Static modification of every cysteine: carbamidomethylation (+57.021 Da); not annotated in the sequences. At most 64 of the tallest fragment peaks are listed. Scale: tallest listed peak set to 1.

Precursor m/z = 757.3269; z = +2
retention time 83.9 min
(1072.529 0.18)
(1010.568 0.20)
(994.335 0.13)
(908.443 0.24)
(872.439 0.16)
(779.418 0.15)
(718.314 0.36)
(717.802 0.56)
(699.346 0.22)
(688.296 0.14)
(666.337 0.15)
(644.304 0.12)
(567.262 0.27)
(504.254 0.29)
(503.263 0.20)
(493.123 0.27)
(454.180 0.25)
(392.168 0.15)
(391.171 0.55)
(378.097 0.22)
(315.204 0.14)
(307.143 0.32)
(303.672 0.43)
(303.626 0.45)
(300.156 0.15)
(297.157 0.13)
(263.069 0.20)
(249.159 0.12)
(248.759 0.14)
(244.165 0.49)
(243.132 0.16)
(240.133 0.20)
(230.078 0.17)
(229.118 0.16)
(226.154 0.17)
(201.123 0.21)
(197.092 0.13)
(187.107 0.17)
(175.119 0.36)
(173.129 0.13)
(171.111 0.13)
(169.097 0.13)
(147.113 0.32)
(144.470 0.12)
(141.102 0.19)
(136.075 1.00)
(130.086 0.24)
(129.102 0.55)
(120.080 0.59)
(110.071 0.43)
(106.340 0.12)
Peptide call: DDM[Oxidation]DLELVLM[Oxidation]CK
Certainty: fairly confident
PTMs: oxidation on M3 and oxidation on M10
Elemental formula: C61H104N14O24S3
Theoretical neutral mass: 1512.6510 Da
Precursor mass error: -7.8 ppm
Bond coverage: 9 of 11
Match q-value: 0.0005
Protein match: Spermatid perinuclear RNA-binding protein (STRBP, Q96SI9)
Species: Homo sapiens
Neutral mass: 1512.639 Da
Order not shown by the fragments: D1-M3
Assignments:
- 147.113: y1
- 307.143: y2
- 454.180: y3
- 567.262: y4
- 666.337: y5
- 779.418: y6
- 908.443: y7
- 378.097: b3
- 493.123: b4
- 129.102: y1-H2O
- 130.086: y1-NH3
- 503.263: y4-CH4SO

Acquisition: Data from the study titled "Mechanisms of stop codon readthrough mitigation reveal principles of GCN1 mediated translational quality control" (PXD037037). Organisms in this study: Caenorhabditis elegans and Homo sapiens. The digestion used trypsin. The instrument in this experiment was Q Exactive HF; ions were fragmented by HCD.